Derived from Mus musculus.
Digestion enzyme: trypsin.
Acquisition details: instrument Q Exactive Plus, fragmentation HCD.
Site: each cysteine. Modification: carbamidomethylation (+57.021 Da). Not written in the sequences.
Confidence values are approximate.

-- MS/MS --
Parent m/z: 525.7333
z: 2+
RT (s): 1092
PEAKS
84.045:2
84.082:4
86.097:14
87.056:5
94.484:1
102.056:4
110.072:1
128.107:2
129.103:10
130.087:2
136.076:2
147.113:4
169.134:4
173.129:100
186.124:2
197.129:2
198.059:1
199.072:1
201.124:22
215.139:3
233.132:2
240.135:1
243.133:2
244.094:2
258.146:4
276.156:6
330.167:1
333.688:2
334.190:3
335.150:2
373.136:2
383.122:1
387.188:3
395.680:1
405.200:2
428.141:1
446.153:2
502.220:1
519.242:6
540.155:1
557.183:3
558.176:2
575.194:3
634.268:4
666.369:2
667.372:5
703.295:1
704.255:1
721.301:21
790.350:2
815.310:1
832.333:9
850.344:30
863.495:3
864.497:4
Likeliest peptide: SLESDNEEK - firm, 99%
Mods: none
Bond coverage: 7 of 8
Residues whose order the peaks leave open: S1-L2
Assignments: 147.113 = y1, 276.156 = y2, 405.200 = y3, 519.242 = y4, 634.268 = y5, 721.301 = y6, 850.344 = y7, 201.124 = b2, 330.167 = b3, 129.103 = y1-H2O, 130.087 = y1-NH3, 258.146 = y2-H2O, 387.188 = y3-H2O, 502.220 = y4-NH3, 703.295 = y6-H2O, 832.333 = y7-H2O, 173.129 = a2, 215.139 = internal-LE-CO, 243.133 = internal-LE, 244.094 = internal-NE, 373.136 = internal-NEE, 446.153 = internal-ESDN, 84.045 = imm. E-H2O, 84.082 = imm. K-NH3, 86.097 = imm. L/I, 87.056 = imm. N, 102.056 = imm. E